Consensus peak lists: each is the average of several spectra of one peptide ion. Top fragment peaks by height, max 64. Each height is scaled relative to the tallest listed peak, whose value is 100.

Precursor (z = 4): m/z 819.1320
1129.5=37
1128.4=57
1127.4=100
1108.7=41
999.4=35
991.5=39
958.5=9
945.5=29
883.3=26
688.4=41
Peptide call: HGLAM(ox)EIDDEISTDDNDKEALQEIVNNTK (prob. 60%)
Peak identities: 688.4 (y6) | 945.5 (y8) | 883.3 (b8) | 1127.4 (b10) | 1108.7 (b20 2+) | 999.4 (b18-H2O 2+) | 1128.4 (b10 M+1)

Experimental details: The sample was sourced from Zea mays. Precursors were fragmented using HCD. Fragment tolerance: 0.5 m/z.